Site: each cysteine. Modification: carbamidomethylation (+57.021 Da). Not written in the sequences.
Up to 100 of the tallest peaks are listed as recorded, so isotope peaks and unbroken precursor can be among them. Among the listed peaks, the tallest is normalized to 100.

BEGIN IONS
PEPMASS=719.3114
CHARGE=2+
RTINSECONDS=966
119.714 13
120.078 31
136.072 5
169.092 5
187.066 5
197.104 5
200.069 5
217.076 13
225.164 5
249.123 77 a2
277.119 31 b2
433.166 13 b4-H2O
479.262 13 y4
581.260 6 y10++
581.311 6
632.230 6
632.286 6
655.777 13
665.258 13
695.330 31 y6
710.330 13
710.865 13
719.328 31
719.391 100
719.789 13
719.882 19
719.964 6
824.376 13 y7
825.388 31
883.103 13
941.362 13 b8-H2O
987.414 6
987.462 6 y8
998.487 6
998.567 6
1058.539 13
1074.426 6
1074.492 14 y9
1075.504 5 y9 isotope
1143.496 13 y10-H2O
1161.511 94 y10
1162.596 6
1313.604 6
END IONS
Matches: {"FESSYETDFNAK": 0.90}
Calculated monoisotopic mass: 1436.6096 Da; Backbone bonds with an ion: 6 of 11; Neutral mass: 1436.608 Da; Stretches of unproven order: F1-E2, T7-D8, F9-K12

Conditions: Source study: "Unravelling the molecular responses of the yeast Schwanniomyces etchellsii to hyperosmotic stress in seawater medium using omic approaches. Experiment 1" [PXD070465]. Experimental condition: organism: Schwanniomyces etchellsii; strain: CECT 11406; material: yeast cells. The proteins were cleaved with trypsin. Data acquired on TripleTOF 6600+.